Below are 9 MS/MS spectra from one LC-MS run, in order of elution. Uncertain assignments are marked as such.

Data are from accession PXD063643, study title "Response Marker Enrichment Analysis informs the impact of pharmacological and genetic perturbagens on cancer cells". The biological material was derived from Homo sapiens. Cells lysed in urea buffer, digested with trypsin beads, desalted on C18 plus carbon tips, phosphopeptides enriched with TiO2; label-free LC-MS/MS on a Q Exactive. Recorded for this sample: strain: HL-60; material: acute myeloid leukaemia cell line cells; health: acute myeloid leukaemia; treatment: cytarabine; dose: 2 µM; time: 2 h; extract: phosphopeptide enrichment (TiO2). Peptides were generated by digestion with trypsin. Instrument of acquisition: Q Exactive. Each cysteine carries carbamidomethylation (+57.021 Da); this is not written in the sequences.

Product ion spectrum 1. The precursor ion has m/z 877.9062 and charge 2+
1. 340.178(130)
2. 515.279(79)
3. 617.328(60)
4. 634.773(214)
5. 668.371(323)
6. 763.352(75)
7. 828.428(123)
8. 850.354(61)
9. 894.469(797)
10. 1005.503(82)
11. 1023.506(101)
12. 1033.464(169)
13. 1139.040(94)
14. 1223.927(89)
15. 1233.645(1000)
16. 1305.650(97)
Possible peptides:
- EGS[Phospho]PAPLEPEPGAAQPK	probable, 90%
Mods: phosphorylation on S3 | Calculated mass: 1753.7924 Da | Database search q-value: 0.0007 | Source protein: Forkhead box protein K2 (FOXK2, Q01167) | Neutral mass: 1753.798 Da
Peaks accounted for: 617.328: y12^2, 668.371: y7, 763.352: b8-98, 894.469: y9, 1005.503: y10-18, 1023.506: y10, 1233.645: y12

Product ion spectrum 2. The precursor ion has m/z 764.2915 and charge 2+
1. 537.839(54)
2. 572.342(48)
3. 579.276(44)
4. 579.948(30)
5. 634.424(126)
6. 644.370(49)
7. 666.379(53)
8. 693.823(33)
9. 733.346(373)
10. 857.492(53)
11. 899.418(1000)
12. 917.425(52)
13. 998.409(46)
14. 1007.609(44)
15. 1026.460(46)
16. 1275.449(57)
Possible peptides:
- EGPSCPS[Phospho]PGPFCR	favoured, 80%
- EGPS[Phospho]CPSPGPFCR	outside chance, 5%
The doubt is over which residue is modified.
Source protein: C2 domain-containing protein 3 (C2CD3, Q4AC94) | Neutral mass: 1526.568 Da
Peaks accounted for (first sequence): 579.276: y4, 733.346: y6, 899.418: y8-98

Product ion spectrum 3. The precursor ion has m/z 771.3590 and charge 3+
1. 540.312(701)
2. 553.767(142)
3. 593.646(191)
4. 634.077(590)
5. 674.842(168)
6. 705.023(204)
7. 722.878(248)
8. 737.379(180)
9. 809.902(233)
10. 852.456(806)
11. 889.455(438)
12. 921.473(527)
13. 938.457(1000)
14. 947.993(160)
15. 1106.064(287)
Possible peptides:
- GYTDPCVATSLKS[Phospho]PSQPQAPK	probable, 85%
Mods: phosphorylation on S13 | Calculated mass: 2311.0556 Da | Source protein: Hematopoietic SH2 domain-containing protein (HSH2D, Q96JZ2) | Neutral mass: 2311.055 Da
Peaks accounted for: 540.312: y5, 809.902: y15^2, 852.456: y8, 889.455: y17-98^2, 921.473: y9-98, 938.457: y17^2

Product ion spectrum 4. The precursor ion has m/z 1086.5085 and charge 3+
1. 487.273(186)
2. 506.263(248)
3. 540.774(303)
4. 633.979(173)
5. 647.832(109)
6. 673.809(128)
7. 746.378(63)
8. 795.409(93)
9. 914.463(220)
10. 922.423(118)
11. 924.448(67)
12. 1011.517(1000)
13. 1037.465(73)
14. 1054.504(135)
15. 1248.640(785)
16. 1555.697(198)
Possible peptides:
- VESGDPSLHPPPSPGTPSATPAS[Phospho]PPASATPSQR	uncertain, 60%
Neutral mass: 3256.504 Da
Peaks accounted for: 506.263: y10^2, 540.774: y11-98^2, 673.809: y13^2, 746.378: y7, 914.463: y9, 922.423: b9, 1011.517: y10, 1248.640: y13-98

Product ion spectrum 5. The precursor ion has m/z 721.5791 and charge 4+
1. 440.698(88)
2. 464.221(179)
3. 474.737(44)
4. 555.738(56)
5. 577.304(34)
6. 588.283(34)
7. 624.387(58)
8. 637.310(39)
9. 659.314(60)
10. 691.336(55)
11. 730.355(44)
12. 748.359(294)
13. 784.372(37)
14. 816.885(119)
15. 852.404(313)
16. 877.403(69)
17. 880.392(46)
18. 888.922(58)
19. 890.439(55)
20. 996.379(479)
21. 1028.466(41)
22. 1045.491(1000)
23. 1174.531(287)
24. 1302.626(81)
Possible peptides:
- HLFSS[Phospho]TENLAAGSWKEPAEGGGLSSDR	outside chance, 35%
- HLFS[Phospho]STENLAAGSWKEPAEGGGLSSDR	outside chance, 35%
- HLFSST[Phospho]ENLAAGSWKEPAEGGGLSSDR	outside chance, 20%
The doubt is over which residue is modified.
Source protein: Rab11 family-interacting protein 1 (RAB11FIP1, Q6WKZ4) | Neutral mass: 2882.287 Da
Peaks accounted for (first sequence): 691.336: y7, 730.355: y8-18, 748.359: y8, 784.372: b7-98, 816.885: y16^2, 852.404: y17^2, 877.403: y9, 996.379: b8, 1028.466: y11-17, 1045.491: y11, 1174.531: y12, 1302.626: y13

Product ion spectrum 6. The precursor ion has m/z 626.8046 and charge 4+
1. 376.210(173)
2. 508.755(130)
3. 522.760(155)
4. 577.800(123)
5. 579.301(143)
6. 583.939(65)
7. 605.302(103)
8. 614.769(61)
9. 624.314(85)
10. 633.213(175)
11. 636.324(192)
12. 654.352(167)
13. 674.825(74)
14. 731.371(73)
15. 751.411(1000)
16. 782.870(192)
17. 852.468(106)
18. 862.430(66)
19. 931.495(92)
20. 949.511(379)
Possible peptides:
- KGS[Phospho]KVGDFGDAINWPTPGEIAHK	probable, 90%
Mods: phosphorylation on S3 | Calculated mass: 2503.1897 Da | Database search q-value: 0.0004 | Source protein: La-related protein 1 (LARP1, Q6PKG0) | Neutral mass: 2503.189 Da
Peaks accounted for: 376.210: y7^2, 522.760: b11-98^2, 579.301: b12-98^2, 605.302: internal-PGEIAH, 636.324: b13-98^2, 654.352: y6, 751.411: y7, 852.468: y8, 931.495: y9-18, 949.511: y9

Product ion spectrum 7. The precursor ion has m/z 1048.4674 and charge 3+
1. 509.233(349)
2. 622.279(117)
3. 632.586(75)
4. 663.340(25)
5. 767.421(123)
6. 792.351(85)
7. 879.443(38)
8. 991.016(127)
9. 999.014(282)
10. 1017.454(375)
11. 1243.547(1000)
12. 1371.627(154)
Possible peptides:
- DIWPPAQAPTS[Phospho]SQELAGAPEPQGSCAQGGR	outside chance, 20%
- DIWPPAQAPTSS[Phospho]QELAGAPEPQGSCAQGGR	outside chance, 20%
- DIWPPAQAPT[Phospho]SSQELAGAPEPQGSCAQGGR	outside chance, 20%
The doubt is over which residue is modified.
Neutral mass: 3142.380 Da
Peaks accounted for (first sequence): 509.233: y10^2, 622.279: y12^2, 792.351: y8, 879.443: b8, 1017.454: y10, 1243.547: y12, 1371.627: y14

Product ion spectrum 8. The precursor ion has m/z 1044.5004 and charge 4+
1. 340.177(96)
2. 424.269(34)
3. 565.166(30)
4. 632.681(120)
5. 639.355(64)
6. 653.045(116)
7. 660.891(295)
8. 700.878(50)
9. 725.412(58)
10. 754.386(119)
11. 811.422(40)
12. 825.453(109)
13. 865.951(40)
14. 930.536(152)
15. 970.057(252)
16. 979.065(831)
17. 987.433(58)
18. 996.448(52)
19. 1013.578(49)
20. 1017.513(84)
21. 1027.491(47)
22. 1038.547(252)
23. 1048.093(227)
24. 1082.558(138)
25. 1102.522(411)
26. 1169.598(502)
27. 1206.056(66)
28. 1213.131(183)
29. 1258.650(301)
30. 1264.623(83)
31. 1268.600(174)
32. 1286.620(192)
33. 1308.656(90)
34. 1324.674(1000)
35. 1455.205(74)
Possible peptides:
- RGPLSQNGSFGPS[Phospho]PVSGGECS[Phospho]PPLTVEPPVRPLSATLNR	uncertain, 45%
- RGPLSQNGS[Phospho]FGPSPVSGGECS[Phospho]PPLTVEPPVRPLSATLNR	outside chance, 10%
The doubt is over which residue is modified.
Neutral mass: 4173.972 Da
Peaks accounted for (first sequence): 424.269: b4, 639.355: b6, 653.045: y18^3, 660.891: y12^2, 725.412: y13^2, 930.536: y17^2, 970.057: y18-18^2, 979.065: y18^2, 1013.578: y19-98^2, 1027.491: b10-17, 1258.650: y24-98^2

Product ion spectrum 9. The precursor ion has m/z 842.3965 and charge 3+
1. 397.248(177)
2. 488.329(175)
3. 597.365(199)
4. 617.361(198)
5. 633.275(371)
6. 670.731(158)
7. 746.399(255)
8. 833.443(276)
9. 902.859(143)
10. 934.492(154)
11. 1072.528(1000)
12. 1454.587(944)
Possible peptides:
- S[Phospho]ILTSLLLNSSQS[Phospho]STSEETVLR	outside chance, 10%
- S[Phospho]ILTSLLLNSSQSS[Phospho]TSEETVLR	outside chance, 10%
- SILTSLLLNSS[Phospho]QSS[Phospho]TSEETVLR	outside chance, 5%
- SILTSLLLNSSQS[Phospho]S[Phospho]TSEETVLR	outside chance, 5%
The doubt is over which residue is modified.
Neutral mass: 2524.168 Da
Peaks accounted for (first sequence): 397.248: b4-98, 488.329: y4, 597.365: b6-98, 617.361: y5, 746.399: y6, 833.443: y7, 934.492: y8